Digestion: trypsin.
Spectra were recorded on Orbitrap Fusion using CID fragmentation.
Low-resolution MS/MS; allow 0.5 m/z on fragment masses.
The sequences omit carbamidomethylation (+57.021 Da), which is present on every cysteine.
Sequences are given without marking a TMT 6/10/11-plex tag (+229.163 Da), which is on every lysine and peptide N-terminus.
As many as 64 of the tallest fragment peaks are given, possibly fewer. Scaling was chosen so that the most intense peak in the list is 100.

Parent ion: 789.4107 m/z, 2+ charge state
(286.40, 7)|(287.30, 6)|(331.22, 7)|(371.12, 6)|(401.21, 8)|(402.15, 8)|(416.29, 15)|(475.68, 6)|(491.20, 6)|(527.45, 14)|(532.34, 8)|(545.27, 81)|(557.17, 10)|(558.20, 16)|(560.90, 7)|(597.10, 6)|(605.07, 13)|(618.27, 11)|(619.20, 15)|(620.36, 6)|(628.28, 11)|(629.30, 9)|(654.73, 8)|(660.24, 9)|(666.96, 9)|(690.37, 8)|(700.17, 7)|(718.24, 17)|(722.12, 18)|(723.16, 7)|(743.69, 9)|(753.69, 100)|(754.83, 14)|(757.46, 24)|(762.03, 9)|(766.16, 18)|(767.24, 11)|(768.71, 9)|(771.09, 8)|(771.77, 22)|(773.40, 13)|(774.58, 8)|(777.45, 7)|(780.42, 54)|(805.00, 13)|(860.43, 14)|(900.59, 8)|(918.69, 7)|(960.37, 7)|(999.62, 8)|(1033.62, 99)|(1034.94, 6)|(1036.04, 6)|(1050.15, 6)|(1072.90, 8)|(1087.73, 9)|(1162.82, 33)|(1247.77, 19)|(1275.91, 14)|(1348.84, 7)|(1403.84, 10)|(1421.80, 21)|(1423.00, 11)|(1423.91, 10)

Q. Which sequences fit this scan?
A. TCGGLSLDEIGAR, probability 0.99

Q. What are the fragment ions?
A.
- b8, 1033.62
- y5, 545.27
- precursor-18^2, 780.42
- b9, 1162.82
- y12, 1247.77
- b5, 718.24
- y4, 416.29
- y8, 860.43
- b4, 605.07
- y7, 773.40
- b12, 1403.84
- y6, 660.24
- y11, 1087.73
- y7 M+1, 774.58
- a5, 690.37
- b7-18, 900.59
- b1, 331.22
- a6, 777.45
- b7, 918.69
- b5-18, 700.17
- b2, 491.20

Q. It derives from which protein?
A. RNA ligase (PAPYR_5071, A0ABQ8UNE4), residues 124 to 136.